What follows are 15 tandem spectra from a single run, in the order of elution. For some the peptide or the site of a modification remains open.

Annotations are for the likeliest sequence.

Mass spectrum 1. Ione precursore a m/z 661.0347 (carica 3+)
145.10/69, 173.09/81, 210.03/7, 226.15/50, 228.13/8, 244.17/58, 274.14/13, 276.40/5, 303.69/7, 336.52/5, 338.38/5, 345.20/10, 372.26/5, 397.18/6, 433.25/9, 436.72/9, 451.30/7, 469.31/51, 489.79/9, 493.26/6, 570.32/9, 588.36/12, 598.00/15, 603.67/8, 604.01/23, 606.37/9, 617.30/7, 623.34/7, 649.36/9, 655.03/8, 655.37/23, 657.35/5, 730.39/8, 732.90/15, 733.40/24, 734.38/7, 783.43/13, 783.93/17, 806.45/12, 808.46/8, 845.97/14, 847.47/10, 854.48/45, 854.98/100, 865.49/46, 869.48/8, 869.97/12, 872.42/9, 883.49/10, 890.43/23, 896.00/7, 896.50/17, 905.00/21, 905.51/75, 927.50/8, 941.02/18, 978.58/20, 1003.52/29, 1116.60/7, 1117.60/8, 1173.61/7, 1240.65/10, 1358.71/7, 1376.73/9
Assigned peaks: 244.17 = y2 +PK | 372.26 = y3 +K | 469.31 = y4 +P | 606.37 = y5 +H | 303.69 = y5²⁺ | 808.46 = y7 +TT | 865.49 = y8 +G | 433.25 = y8²⁺ | 978.58 = y9 +L | 489.79 = y9²⁺ | 854.48 = y15²⁺ | 905.00 = y16²⁺ +T | 603.67 = y16³⁺ | 173.09 = b2 +TA | 274.14 = b3 +T | 890.43 = b8 | 1003.52 = b9 +I | 1116.60 = b10 +L | 1173.61 = b11 +G | 869.48 = b16²⁺ | 226.15 = y2-H2O | 451.30 = y4-H2O | 847.47 = y8-H2O | 845.97 = y15-NH3²⁺ | 896.00 = y16-H2O²⁺ | 896.50 = y16-NH3²⁺ | 872.42 = b8-H2O | 436.72 = b8-H2O²⁺ | 493.26 = b9-H2O²⁺ | 1358.71 = b13-NH3 | 145.10 = a2 | 655.03 = precursor-H2O³⁺ | 655.37 = precursor-NH3³⁺ | 397.18 = internal GTTH | 617.30 = internal PERFS | 730.39 = internal PERFSI | 1117.60 = b10 M+1
Proposed peptide: TATPERFSILGTTHPKPK
Match probability: 99%

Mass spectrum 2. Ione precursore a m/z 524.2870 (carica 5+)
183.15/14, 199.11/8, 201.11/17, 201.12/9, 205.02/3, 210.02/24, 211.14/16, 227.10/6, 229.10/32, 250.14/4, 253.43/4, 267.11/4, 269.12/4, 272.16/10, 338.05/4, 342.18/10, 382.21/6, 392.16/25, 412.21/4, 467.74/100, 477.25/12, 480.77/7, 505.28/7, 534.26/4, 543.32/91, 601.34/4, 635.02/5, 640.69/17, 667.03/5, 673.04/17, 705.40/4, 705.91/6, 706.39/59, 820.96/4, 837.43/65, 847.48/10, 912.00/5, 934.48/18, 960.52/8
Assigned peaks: 199.11 = y3²⁺ +YSK | 534.26 = y4 +H | 705.40 = y13²⁺ | 847.48 = y16²⁺ +ANV | 912.00 = y17²⁺ +E | 960.52 = y18²⁺ +P | 640.69 = y18³⁺ | 673.04 = y19³⁺ +P | 201.12 = b2 +SI | 272.16 = b3 +A | 382.21 = b5-H2O | 705.91 = y13²⁺ M+1
Proposed peptide: SIAAGSLPPEANVAAVRPVPGKHYSK at M+1
Match probability: 85%

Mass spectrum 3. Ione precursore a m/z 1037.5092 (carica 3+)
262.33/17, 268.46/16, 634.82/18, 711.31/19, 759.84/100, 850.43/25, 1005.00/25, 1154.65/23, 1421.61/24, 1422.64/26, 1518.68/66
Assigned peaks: 1421.61 = y13 | 711.31 = y13²⁺ | 1518.68 = y14 +P | 759.84 = y14²⁺
Proposed peptide: FLAQQKGTPYGAQSLPPNTASSTMEEAQR at M+2
Match probability: 60%

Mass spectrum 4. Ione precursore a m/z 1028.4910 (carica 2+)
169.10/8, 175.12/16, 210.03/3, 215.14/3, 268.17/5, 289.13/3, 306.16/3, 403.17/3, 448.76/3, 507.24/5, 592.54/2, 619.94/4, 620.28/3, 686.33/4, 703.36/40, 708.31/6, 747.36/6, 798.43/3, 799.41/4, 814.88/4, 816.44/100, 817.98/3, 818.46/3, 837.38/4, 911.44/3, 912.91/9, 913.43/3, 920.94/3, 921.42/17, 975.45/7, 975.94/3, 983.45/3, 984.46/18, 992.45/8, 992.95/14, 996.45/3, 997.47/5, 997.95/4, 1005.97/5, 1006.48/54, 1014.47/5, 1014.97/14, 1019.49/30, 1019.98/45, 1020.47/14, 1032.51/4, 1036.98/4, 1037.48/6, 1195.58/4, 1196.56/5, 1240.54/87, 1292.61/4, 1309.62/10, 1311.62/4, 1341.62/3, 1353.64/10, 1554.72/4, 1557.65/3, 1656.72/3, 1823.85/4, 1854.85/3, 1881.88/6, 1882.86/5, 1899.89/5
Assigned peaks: 175.12 = y1 +R | 306.16 = y2 +M | 507.24 = y4 +SN | 703.36 = y6 +PV | 816.44 = y7 +I | 1032.51 = y9 +TD | 1195.58 = y10 +Y | 1309.62 = y11 +N | 837.38 = y14²⁺ +VNE(na) | 921.42 = y16²⁺ +PA | 215.14 = b2 +LT | 747.36 = b7 | 1240.54 = b11 | 1353.64 = b12 +I | 1881.88 = b17 | 289.13 = y2-NH3 | 403.17 = y3-NH3 | 686.33 = y6-NH3 | 798.43 = y7-H2O | 799.41 = y7-NH3 | 1292.61 = y11-NH3 | 1557.65 = y13-NH3 | 1656.72 = y14-NH3 | 1823.85 = y16-H2O | 912.91 = y16-NH3²⁺ | 1006.48 = b9-H2O | 1019.49 = precursor-H2O²⁺ | 1019.98 = precursor-NH3²⁺ | 169.10 = internal PA | 268.17 = internal PAV
Proposed peptide: LTPAVNENYTDIPVSNMR with a sodium ion in place of a proton (+21.982 Da) (unlocalised)
Match probability: 90%

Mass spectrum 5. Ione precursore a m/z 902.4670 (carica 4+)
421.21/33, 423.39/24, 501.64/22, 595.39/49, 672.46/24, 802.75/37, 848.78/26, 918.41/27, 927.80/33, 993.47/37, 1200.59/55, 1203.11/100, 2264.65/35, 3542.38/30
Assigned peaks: 595.39 = y5 | 1203.11 = y22²⁺ | 421.21 = b7²⁺ | 1200.59 = b10 +YPV
Proposed peptide: DALEQQRYPVPC(cam)AVALHHHDLLSGAAC(cam)PILPR at M+2
Match probability: 60%

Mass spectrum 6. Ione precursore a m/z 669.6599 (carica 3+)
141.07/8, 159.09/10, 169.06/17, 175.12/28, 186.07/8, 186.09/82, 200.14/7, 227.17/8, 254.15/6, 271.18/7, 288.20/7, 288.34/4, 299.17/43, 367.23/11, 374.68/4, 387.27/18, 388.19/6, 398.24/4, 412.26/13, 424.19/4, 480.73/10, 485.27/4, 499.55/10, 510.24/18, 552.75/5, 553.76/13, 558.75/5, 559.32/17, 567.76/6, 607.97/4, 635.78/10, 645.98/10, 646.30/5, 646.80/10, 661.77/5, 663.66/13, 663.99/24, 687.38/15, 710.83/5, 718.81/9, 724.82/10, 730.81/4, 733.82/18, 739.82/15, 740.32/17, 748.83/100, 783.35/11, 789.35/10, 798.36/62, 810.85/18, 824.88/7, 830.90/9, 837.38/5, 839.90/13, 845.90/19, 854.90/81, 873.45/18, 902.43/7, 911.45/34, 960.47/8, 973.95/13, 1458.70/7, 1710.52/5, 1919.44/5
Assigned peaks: 175.12 = y1 +R | 288.20 = y2 +I | 387.27 = y3 +V | 559.32 = y5 +GD | 687.38 = y6 +Q | 873.45 = y7 +W | 748.83 = y13²⁺ | 798.36 = y14²⁺ +V | 854.90 = y15²⁺ +L | 911.45 = y16²⁺ +I | 607.97 = y16³⁺ | 645.98 = y17³⁺ +N | 186.09 = b2 +AN | 299.17 = b3 +I | 412.26 = b4 +L | 485.27 = y4-NH3 | 739.82 = y13-H2O²⁺ | 740.32 = y13-NH3²⁺ | 789.35 = y14-H2O²⁺ | 845.90 = y15-H2O²⁺ | 902.43 = y16-H2O²⁺ | 169.06 = b2-NH3 | 271.18 = a3 | 663.66 = precursor-H2O³⁺ | 663.99 = precursor-NH3³⁺ | 227.17 = internal IL | 159.09 = immonium W
Proposed peptide: ANILVPEANSSWQGDVIR with a calcium ion in place of two protons (+37.947 Da); the site is not settled
Match probability: 90%

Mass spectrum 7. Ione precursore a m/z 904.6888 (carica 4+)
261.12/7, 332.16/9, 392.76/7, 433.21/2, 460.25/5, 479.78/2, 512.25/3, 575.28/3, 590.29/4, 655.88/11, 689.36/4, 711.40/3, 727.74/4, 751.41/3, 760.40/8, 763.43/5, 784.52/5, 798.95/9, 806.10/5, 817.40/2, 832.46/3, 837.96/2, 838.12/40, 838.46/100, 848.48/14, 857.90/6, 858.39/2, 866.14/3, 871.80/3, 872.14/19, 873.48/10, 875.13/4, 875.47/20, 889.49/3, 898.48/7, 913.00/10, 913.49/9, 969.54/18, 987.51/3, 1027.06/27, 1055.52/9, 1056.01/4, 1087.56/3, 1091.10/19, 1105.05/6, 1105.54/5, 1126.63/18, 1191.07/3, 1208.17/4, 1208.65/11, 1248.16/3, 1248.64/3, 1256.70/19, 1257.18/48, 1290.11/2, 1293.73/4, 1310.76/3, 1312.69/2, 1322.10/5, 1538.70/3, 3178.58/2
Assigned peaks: 590.29 = y5 | 689.36 = y6 +V | 760.40 = y7 +A | 873.48 = y8 +L | 1087.56 = y10 +DV | 817.40 = y15²⁺ | 857.90 = b14²⁺ | 1055.52 = b18²⁺ | 1105.05 = b19²⁺ +V | 1191.07 = b21²⁺ +DG | 1322.10 = b23²⁺ +M(ox)D
Proposed peptide: AAYQPEMYRRGDYIPGLQVDGM(ox)DVLAVQEGTR at M+1
Match probability: 90%

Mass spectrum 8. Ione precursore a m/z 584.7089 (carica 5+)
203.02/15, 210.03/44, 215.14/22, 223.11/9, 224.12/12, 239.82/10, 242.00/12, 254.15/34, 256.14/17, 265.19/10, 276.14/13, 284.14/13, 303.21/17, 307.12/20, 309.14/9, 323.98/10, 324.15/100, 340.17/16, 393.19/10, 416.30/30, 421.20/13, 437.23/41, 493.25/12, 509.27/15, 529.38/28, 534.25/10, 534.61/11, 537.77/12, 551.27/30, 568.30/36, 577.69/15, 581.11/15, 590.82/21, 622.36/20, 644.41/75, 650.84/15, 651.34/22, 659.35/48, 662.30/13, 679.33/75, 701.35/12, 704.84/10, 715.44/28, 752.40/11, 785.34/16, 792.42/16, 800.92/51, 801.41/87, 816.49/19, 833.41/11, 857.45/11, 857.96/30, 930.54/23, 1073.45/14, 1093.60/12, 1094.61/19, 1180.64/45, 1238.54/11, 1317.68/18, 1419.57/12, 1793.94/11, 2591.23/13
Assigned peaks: 303.21 = y2 +KR | 416.30 = y3 +L | 529.38 = y4 +L | 265.19 = y4²⁺ | 644.41 = y5 +D | 715.44 = y6 +A | 816.49 = y7 +T | 930.54 = y8 +N | 1093.60 = y9 +Y | 1180.64 = y10 +S | 590.82 = y10²⁺ | 1317.68 = y11 +H | 659.35 = y11²⁺ | 800.92 = y13²⁺ +PW | 857.45 = y14²⁺ +L | 324.15 = b2 +WH | 437.23 = b3 +L | 551.27 = b4 +N | 276.14 = b4²⁺ | 679.33 = b5 +Q | 340.17 = b5²⁺ | 833.41 = b7 +PG | 801.41 = b14²⁺ | 534.25 = b4-NH3 | 662.30 = b5-NH3 | 537.77 = b10-H2O²⁺ | 650.84 = b12-H2O²⁺ | 651.34 = b12-NH3²⁺ | 792.42 = b14-H2O²⁺ | 215.14 = internal TL | 256.14 = internal PW-CO | 284.14 = internal PW | 421.20 = internal PWH | 1094.61 = y9 M+1
Proposed peptide: WHLNQPGTGTLLPWHSYNTADLLKR at M+1
Match probability: 99%

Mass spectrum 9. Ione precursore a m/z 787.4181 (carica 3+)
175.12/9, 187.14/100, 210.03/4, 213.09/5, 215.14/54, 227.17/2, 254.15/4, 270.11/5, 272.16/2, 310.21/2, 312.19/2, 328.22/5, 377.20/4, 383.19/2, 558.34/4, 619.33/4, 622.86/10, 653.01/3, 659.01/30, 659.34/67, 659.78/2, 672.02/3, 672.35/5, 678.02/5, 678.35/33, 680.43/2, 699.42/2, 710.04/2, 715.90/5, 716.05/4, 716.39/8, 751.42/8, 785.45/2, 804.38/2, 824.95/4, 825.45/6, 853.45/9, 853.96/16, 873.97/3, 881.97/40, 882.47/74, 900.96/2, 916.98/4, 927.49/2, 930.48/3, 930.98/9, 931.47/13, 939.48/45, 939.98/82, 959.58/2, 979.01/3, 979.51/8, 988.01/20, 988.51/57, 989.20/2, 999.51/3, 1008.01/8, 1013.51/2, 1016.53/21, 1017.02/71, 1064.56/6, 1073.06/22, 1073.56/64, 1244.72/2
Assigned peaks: 175.12 = y1 +R | 377.20 = y3 +MA | 619.33 = y5 +LE | 959.58 = y8 +LVK | 558.34 = y9²⁺ +R | 1244.72 = y10 +E | 622.86 = y10²⁺ | 715.90 = y12²⁺ +GE | 751.42 = y13²⁺ +A | 824.95 = y14²⁺ +F | 853.45 = y15²⁺ +G | 881.97 = y16²⁺ +G | 939.48 = y17²⁺ +N(deam) | 988.01 = y18²⁺ +P | 1016.53 = y19²⁺ +G | 678.02 = y19³⁺ | 1073.06 = y20²⁺ +L | 215.14 = b2 +TI | 328.22 = b3 +L | 930.48 = y17-H2O²⁺ | 930.98 = y17-NH3²⁺ | 979.01 = y18-H2O²⁺ | 979.51 = y18-NH3²⁺ | 1008.01 = y19-NH3²⁺ | 1064.56 = y20-NH3²⁺ | 310.21 = b3-H2O | 187.14 = a2 | 213.09 = internal PN(deam) | 227.17 = internal IL | 270.11 = internal GPN(deam) | 383.19 = internal LGPN(deam) | 678.35 = y19³⁺ M+1 | 825.45 = y14²⁺ M+1 | 882.47 = y16²⁺ M+1 | 931.47 = y17-NH3²⁺ M+1 | 939.98 = y17²⁺ M+1 | 988.51 = y18²⁺ M+1 | 1073.56 = y20²⁺ M+1
Proposed peptide: TILGPN(deam)GGFAGEERLVKLEMAR at M+1
Match probability: 90%

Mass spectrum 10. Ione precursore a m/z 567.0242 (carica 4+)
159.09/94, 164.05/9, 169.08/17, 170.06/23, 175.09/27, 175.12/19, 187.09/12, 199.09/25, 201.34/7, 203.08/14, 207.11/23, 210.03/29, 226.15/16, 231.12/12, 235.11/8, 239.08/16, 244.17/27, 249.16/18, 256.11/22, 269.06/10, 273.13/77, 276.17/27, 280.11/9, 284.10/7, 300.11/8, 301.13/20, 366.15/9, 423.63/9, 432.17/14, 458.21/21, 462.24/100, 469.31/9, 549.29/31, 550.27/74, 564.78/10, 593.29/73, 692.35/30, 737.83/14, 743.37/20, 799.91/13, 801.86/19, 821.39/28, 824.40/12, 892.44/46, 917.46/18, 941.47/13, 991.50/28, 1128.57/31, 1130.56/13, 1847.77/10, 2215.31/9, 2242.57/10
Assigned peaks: 175.12 = y1 +R | 276.17 = y2 +T | 462.24 = y3 +W | 593.29 = y4 +M | 692.35 = y5 +V | 821.39 = y6 +E | 892.44 = y7 +A | 991.50 = y8 +V | 1128.57 = y9 +H | 564.78 = y9²⁺ | 743.37 = y12²⁺ +DNK | 799.91 = y13²⁺ +L | 301.13 = b2 +NW | 432.17 = b3 +M | 458.21 = b11³⁺ | 284.10 = b2-NH3 | 273.13 = a2 | 175.09 = internal MA-CO | 203.08 = internal MA | 207.11 = internal AY-CO | 235.11 = internal AY | 366.15 = internal MAY | 159.09 = immonium W
Proposed peptide: NWMAYLDNKHVAEVMWTR at M+1
Match probability: 99%

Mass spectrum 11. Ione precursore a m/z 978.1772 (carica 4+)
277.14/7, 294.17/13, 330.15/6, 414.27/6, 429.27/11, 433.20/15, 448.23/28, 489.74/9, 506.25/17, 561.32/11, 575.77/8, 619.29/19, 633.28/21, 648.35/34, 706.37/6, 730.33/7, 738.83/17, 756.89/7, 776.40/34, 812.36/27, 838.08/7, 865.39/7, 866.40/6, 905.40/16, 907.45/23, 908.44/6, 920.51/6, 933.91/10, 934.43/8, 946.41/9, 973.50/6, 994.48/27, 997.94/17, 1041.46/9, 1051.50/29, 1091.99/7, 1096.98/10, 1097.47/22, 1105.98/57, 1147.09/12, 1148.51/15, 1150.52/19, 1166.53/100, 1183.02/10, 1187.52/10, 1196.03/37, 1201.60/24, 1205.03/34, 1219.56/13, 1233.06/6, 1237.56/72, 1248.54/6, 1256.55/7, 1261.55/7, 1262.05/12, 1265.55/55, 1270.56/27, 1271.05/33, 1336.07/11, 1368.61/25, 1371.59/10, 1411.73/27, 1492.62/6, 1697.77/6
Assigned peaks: 448.23 = y3 +WSR | 561.32 = y4 +L | 648.35 = y5 +S | 776.40 = y6 +Q | 907.45 = y7 +M | 994.48 = y8 +S | 1051.50 = y9 +G | 1166.53 = y10 +N(deam) | 1237.56 = y11 +A | 619.29 = y11²⁺ | 1368.61 = y12 +M | 294.17 = b2 +HR | 506.25 = b4 +PD | 865.39 = b8 | 433.20 = b8²⁺ | 489.74 = b9²⁺ +I | 1150.52 = b11 +GD | 575.77 = b11²⁺ | 1265.55 = b12 +D | 633.28 = b12²⁺ | 738.83 = b14²⁺ +PN | 812.36 = b15²⁺ +F | 905.40 = b16²⁺ +W | 933.91 = b17²⁺ +G | 997.94 = b18²⁺ +Q | 1041.46 = b19²⁺ +S | 1105.98 = b20²⁺ +E | 1205.03 = b22²⁺ +PT | 1336.07 = b24²⁺ +MM | 1371.59 = b25²⁺ +A | 1148.51 = y10-H2O | 1219.56 = y11-H2O | 277.14 = b2-NH3 | 1096.98 = b20-H2O²⁺ | 1097.47 = b20-NH3²⁺ | 1196.03 = b22-H2O²⁺ | 1261.55 = b23-H2O²⁺ | 1492.62 = b28-NH3²⁺ | 330.15 = internal PTM | 730.33 = internal PNFWGQ | 1262.05 = b23-H2O²⁺ M+1
Proposed peptide: HRPDGSTNIGDDPNFWGQSEPTMMAN(deam)GSMQSLWSR at M+2
Match probability: 90%

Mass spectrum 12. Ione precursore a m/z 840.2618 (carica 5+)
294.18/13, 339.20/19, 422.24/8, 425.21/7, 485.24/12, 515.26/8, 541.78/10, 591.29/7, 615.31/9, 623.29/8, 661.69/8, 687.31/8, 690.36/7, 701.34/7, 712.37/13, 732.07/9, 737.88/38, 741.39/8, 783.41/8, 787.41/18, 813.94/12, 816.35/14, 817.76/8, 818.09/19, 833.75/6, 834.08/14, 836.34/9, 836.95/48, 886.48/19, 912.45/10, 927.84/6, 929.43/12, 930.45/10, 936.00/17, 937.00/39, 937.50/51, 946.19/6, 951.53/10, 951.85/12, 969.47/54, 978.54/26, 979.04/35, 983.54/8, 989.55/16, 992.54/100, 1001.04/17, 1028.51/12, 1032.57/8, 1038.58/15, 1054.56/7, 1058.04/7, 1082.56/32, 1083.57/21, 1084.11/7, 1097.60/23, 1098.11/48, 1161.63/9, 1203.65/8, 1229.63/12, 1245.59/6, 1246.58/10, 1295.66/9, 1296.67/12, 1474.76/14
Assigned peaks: 294.18 = y2 +FK | 1474.76 = y12 | 737.88 = y12²⁺ | 787.41 = y13²⁺ +V | 836.95 = y14²⁺ +V | 886.48 = y15²⁺ +V | 937.00 = y16²⁺ +T | 1001.04 = y17²⁺ +Q | 927.84 = y24³⁺ | 951.53 = y25³⁺ +A | 712.37 = b6 | 783.41 = b7 +A | 912.45 = b8 +E | 969.47 = b9 +G | 485.24 = b9²⁺ | 1082.56 = b10 +I | 541.78 = b10²⁺ | 1229.63 = b11 +F | 615.31 = b11²⁺ | 813.94 = b15²⁺ | 936.00 = b17²⁺ +PF | 992.54 = b18²⁺ +I | 1097.60 = b20²⁺ +PL | 732.07 = b20³⁺ | 1161.63 = b21²⁺ +Q | 983.54 = b18-H2O²⁺ | 1032.57 = b19-NH3²⁺ | 1203.65 = b22-NH3²⁺ | 1054.56 = a10 | 339.20 = internal PLQ | 937.50 = y16²⁺ M+1 | 1098.11 = b20²⁺ M+1
Proposed peptide: RLNQAEAEGIFLAGRPFIPLQTVVVPQGRVDEYHVFK at M+3
Match probability: 99%

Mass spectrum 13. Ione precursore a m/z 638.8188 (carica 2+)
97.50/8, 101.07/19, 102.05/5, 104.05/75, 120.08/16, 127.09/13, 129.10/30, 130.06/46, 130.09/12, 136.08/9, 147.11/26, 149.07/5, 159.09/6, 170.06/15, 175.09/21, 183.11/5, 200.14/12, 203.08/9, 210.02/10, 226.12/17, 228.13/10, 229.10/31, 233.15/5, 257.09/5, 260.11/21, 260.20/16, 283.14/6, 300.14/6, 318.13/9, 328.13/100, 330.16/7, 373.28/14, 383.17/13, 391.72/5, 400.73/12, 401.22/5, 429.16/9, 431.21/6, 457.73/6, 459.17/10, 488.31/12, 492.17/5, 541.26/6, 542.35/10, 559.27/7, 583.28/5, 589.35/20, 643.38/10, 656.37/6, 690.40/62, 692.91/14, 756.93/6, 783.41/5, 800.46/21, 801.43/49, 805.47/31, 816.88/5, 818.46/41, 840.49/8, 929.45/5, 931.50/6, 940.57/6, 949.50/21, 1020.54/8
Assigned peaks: 147.11 = y1 +K | 260.20 = y2 +L | 373.28 = y3 +L | 488.31 = y4 +D | 589.35 = y5 +T | 690.40 = y6 +T | 818.46 = y7 +Q | 949.50 = y8 +M | 1020.54 = y9 +A | 257.09 = b2 +C(pyrocam)I | 328.13 = b3 +A | 459.17 = b4 +M | 129.10 = y1-H2O | 130.09 = y1-NH3 | 800.46 = y7-H2O | 801.43 = y7-NH3 | 400.73 = y7-H2O²⁺ | 401.22 = y7-NH3²⁺ | 931.50 = y8-H2O | 229.10 = a2 | 300.14 = a3 | 175.09 = internal AM-CO | 203.08 = internal AM | 260.11 = internal MQ | 318.13 = internal TTD | 330.16 = internal TDL | 431.21 = internal TTDL | 101.07 = immonium Q | 104.05 = immonium M
Proposed peptide: C(pyrocam)IAMQTTDLLK
Match probability: 75%

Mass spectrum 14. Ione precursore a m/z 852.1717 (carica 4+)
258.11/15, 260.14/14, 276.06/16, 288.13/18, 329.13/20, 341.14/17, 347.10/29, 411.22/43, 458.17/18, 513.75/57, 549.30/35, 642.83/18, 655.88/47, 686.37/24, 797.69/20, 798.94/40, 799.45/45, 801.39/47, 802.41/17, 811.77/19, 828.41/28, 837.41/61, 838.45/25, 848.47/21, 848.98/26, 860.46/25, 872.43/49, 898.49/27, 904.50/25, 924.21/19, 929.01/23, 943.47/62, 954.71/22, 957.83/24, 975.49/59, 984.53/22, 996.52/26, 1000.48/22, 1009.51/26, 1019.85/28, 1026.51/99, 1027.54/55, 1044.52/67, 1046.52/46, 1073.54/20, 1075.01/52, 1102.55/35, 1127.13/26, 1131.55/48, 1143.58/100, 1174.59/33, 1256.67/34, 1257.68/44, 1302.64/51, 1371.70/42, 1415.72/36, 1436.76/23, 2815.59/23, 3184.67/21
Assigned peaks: 411.22 = y3 +TYK | 860.46 = y8 | 975.49 = y9 +N(deam) | 1046.52 = y10 +A | 1174.59 = y11 +Q | 1302.64 = y12 +Q | 1415.72 = y13 +L | 837.41 = y15²⁺ +EE | 1075.01 = y19²⁺ | 1131.55 = y20²⁺ +L | 686.37 = b5 | 801.39 = b6 +D | 872.43 = b7 +A | 943.47 = b8 +A | 1044.52 = b9 +T | 1143.58 = b10 +V | 1256.67 = b11 +L | 1371.70 = b12 +D | 642.83 = y12-H2O²⁺ | 828.41 = y15-H2O²⁺ | 1026.51 = b9-H2O | 513.75 = b9-H2O²⁺ | 260.14 = internal TW-CO | 276.06 = internal DC(cam) | 288.13 = internal TW | 1257.68 = b11 M+1
Proposed peptide: IRTWEDAATVLDC(cam)TVEELQQAN(deam)GHAALTYK at M+1
Match probability: 90%

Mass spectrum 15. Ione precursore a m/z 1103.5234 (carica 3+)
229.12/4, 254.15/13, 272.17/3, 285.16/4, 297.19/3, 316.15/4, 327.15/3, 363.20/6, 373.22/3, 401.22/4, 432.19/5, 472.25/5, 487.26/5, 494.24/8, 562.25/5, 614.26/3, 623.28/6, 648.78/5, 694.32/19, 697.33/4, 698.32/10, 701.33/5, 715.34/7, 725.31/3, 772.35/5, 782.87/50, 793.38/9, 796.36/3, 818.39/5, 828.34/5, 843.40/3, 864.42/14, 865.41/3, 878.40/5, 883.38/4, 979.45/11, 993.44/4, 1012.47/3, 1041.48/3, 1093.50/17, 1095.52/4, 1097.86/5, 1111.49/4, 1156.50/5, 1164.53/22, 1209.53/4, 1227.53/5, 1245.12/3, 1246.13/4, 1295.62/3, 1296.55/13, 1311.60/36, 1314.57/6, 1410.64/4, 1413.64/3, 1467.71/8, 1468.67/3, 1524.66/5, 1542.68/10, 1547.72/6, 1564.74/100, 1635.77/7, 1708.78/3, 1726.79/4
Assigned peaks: 363.20 = y3 +STR | 494.24 = y4 +M | 623.28 = y5 +E | 694.32 = y6 +A | 793.38 = y7 +V | 864.42 = y8 +A | 979.45 = y9 +D | 1093.50 = y10 +N | 1164.53 = y11 +A | 1311.60 = y12 +F | 1410.64 = y13 +V | 1467.71 = y14 +G | 432.19 = b4 | 715.34 = b7 +PSV | 878.40 = b8 +Y | 993.44 = b9 +D | 1156.50 = b10 +Y | 1227.53 = b11 +A | 1314.57 = b12 +S | 1413.64 = b13 +V | 1542.68 = b14 +E | 1726.79 = b16 +LA | 327.15 = b3-H2O | 697.33 = b7-H2O | 1209.53 = b11-H2O | 1296.55 = b12-H2O | 1524.66 = b14-H2O | 1708.78 = b16-H2O | 229.12 = internal VE | 316.15 = internal SVE | 725.31 = internal PSVYDY
Proposed peptide: WSASPSVYDYASVELAP(ox)GVFANDAVAEMSTR at M+2
Match probability: 90%

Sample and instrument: Species listed for the study: Leishmania tarentolae and Trypanosoma cruzi cruzi. For digestion, trypsin was used. Data were collected on Q Exactive.